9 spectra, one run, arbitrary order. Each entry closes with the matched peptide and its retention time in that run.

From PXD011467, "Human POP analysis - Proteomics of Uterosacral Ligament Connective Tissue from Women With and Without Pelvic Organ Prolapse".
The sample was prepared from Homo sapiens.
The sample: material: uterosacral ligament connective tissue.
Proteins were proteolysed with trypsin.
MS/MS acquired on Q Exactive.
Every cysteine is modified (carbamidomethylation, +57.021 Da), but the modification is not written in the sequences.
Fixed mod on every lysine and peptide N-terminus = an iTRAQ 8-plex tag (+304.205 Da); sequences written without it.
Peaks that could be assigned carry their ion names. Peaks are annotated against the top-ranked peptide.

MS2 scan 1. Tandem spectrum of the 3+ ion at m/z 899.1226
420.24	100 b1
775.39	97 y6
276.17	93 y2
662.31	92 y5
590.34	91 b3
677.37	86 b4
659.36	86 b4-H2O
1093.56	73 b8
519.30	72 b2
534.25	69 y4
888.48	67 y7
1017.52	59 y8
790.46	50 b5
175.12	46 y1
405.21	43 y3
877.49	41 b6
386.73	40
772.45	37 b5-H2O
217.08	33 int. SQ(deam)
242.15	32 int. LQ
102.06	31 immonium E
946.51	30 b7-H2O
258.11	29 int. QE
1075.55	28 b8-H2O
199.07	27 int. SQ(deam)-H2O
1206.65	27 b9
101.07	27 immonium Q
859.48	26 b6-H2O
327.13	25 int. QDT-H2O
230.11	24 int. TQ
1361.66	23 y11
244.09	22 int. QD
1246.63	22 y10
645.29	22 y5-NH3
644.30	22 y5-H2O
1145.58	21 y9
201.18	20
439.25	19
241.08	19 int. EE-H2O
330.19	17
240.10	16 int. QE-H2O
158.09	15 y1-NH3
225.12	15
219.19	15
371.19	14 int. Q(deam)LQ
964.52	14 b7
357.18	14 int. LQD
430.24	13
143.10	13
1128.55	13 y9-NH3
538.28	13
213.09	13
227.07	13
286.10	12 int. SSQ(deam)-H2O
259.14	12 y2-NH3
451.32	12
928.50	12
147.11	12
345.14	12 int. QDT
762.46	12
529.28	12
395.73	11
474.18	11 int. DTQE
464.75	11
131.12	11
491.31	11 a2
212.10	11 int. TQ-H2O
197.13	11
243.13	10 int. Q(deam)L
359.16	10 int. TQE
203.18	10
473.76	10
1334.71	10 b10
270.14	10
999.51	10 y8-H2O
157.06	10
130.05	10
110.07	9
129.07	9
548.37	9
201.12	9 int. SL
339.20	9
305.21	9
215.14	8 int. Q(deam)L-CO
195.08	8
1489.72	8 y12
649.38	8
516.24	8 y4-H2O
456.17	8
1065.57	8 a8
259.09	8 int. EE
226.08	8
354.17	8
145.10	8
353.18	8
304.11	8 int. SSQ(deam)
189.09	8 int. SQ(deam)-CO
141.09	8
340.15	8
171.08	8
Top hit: DVASLSSQ(deam)LQDTQELLQEETR
Probability correct: 99%
Elution time: 78.1 minutes

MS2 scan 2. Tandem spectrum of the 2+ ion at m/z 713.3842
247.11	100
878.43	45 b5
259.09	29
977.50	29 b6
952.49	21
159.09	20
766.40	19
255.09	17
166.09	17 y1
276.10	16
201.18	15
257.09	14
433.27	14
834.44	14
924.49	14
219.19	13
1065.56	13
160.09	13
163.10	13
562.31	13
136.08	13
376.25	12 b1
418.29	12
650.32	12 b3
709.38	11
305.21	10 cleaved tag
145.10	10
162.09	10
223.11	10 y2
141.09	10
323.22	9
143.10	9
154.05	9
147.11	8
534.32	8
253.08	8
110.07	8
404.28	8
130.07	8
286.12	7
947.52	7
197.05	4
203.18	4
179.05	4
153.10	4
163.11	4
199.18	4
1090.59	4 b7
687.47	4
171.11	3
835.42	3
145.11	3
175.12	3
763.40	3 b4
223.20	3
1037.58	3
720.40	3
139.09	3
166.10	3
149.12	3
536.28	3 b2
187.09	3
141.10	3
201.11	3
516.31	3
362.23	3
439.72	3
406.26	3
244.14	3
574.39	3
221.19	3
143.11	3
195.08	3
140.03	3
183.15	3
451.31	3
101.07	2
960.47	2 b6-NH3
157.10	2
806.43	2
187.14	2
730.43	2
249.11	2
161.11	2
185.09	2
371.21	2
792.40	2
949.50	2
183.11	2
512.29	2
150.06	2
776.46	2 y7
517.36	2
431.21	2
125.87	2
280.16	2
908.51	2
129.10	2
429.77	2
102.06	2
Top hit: ACNLDVILGF
Probability correct: 99%
Elution time: 102.1 minutes

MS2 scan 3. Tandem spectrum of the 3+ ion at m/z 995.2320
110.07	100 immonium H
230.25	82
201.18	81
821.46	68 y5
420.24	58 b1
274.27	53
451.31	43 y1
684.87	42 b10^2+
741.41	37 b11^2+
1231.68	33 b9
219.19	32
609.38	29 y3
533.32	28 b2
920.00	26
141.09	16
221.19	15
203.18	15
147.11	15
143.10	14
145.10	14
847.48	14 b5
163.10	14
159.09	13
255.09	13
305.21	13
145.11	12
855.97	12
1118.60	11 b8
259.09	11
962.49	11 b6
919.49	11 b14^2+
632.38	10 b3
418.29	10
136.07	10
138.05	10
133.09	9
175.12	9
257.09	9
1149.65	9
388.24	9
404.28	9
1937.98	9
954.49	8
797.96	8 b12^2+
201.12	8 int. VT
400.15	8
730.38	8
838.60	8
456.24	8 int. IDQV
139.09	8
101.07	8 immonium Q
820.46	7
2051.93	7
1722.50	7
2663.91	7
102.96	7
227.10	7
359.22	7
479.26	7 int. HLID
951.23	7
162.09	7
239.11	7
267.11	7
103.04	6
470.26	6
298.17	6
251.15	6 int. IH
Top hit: DIVTNN(deam)GVIHLIDQVLIPDSAK
Probability correct: 98%
Elution time: 99.4 minutes

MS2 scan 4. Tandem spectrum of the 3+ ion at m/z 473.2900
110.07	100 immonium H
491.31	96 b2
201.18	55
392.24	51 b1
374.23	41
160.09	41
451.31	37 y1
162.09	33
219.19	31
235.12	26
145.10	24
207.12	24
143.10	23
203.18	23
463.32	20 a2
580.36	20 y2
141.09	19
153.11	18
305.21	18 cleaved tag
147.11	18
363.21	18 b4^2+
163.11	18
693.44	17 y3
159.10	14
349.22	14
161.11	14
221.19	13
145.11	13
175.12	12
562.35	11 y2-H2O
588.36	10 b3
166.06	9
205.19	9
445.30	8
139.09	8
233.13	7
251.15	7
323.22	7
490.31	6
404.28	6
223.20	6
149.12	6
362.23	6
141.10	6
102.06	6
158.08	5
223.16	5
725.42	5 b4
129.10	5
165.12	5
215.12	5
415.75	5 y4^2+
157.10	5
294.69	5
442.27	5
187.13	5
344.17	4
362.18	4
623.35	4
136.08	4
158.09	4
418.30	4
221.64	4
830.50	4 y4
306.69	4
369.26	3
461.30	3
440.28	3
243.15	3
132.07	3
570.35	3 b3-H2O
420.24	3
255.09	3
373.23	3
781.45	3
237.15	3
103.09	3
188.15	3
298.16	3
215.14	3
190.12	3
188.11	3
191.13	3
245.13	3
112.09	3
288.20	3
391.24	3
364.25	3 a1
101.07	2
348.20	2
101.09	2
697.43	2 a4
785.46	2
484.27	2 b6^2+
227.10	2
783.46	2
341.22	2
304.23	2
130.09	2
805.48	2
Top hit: SVPHLQ(deam)K
Probability correct: 99%
Elution time: 28.5 minutes

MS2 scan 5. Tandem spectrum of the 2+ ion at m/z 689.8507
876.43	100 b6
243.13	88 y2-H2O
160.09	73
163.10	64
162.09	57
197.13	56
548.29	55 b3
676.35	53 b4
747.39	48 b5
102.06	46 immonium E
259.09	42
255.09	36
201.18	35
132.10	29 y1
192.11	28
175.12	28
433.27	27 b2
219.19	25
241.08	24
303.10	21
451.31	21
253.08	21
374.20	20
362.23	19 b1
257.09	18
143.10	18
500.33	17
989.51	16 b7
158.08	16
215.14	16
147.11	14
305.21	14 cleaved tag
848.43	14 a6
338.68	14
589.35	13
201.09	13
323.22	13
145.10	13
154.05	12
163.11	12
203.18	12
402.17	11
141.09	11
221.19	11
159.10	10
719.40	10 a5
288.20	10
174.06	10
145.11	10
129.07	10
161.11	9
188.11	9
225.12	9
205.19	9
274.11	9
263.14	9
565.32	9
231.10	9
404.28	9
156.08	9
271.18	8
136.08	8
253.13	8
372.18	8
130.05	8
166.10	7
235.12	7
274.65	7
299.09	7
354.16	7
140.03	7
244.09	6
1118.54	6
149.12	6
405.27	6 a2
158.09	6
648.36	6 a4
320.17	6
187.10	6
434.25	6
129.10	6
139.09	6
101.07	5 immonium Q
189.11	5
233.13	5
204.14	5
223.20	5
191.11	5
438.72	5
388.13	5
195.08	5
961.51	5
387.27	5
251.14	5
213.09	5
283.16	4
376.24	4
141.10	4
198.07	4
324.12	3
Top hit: GADQAELEEI
Probability correct: 99%
Elution time: 50.7 minutes

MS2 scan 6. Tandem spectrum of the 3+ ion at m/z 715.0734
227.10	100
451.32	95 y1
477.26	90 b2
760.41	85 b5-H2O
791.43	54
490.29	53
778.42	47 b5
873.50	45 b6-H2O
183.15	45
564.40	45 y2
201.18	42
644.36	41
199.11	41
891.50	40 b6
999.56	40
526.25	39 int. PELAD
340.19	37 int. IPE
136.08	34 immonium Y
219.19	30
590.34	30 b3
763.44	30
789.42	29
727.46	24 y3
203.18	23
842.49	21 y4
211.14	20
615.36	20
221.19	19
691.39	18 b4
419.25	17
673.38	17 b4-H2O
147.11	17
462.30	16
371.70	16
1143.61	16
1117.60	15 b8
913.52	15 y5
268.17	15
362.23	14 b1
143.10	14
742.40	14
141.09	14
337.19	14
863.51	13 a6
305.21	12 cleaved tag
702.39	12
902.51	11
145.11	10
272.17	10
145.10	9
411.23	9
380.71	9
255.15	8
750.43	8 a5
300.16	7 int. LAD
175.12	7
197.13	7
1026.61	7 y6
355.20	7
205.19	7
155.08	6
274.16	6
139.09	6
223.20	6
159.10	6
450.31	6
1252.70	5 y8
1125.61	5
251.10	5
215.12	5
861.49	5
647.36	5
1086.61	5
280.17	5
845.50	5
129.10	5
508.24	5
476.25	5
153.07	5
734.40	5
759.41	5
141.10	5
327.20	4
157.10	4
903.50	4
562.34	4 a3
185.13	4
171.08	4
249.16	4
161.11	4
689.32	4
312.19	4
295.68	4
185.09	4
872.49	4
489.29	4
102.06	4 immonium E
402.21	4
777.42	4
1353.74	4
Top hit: GDITSIPELADYIK
Probability correct: 99%
Elution time: 67.8 minutes

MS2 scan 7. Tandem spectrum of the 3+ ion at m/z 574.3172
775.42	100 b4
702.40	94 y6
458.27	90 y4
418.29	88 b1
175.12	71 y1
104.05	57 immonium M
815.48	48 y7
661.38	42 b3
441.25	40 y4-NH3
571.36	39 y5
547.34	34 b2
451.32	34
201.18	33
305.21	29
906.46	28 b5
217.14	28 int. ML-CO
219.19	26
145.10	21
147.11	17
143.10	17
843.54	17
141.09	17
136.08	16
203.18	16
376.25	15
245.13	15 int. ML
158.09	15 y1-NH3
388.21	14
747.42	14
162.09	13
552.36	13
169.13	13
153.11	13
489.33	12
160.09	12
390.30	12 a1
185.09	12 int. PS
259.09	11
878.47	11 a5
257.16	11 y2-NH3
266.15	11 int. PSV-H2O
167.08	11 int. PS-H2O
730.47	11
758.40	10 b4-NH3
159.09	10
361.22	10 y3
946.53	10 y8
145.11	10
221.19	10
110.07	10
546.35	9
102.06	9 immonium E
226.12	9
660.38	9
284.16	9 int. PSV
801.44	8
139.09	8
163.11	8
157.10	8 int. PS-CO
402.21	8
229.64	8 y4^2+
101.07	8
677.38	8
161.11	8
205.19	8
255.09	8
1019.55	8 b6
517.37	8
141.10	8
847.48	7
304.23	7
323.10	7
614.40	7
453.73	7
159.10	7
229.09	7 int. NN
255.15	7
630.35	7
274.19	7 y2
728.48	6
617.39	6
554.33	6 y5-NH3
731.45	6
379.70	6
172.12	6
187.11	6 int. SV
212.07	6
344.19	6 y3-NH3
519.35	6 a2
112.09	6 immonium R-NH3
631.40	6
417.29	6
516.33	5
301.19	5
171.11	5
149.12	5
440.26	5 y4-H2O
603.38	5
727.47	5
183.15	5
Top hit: LENNMLMLPSVR
Probability correct: 99%
Elution time: 61.5 minutes

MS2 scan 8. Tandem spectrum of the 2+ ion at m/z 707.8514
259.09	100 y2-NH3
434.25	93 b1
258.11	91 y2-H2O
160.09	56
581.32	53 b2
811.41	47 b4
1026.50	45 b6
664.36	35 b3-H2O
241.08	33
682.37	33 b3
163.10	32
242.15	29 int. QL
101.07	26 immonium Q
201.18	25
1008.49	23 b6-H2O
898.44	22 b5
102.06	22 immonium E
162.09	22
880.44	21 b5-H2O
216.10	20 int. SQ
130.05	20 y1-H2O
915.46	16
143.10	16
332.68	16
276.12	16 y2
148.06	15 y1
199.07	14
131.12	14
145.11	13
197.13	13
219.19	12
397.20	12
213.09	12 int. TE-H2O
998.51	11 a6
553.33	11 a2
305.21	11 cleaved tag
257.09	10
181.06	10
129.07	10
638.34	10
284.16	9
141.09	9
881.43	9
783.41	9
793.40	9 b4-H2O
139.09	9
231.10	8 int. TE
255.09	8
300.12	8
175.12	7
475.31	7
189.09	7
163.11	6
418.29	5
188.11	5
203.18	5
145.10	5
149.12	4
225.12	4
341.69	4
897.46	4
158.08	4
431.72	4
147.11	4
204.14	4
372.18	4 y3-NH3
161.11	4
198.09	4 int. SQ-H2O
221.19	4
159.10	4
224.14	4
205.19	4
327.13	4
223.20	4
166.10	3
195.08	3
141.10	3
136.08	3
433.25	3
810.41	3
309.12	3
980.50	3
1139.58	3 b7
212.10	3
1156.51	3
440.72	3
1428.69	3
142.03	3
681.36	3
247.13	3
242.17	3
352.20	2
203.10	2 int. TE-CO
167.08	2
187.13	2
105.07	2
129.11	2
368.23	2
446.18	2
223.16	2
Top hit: EFTESQLQE
Probability correct: 99%
Elution time: 44.9 minutes

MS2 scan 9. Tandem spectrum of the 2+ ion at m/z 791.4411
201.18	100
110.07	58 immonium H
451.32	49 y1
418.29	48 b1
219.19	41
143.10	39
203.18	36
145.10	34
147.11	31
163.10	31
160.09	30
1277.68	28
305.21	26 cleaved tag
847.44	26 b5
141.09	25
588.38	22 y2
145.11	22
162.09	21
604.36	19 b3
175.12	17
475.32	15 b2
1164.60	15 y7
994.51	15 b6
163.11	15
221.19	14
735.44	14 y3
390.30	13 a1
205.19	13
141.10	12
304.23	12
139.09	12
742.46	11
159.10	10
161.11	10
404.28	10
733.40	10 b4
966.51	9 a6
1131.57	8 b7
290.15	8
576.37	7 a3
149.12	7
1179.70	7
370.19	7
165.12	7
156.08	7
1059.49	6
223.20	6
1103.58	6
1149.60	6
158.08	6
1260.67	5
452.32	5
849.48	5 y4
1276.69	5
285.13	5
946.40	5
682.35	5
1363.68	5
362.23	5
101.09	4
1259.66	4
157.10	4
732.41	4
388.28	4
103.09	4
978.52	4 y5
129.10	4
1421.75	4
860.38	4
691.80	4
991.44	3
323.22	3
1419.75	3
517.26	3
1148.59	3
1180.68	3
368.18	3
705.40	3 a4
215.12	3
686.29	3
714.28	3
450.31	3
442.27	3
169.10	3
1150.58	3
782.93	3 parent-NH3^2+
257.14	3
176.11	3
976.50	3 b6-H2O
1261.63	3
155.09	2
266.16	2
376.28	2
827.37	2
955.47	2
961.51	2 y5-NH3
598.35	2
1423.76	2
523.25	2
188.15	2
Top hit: LGEQ(deam)NFHK
Probability correct: 90%
Other contenders: LGEQN(deam)FHK (10%)
The doubt is over which residue is modified.
Elution time: 31.5 minutes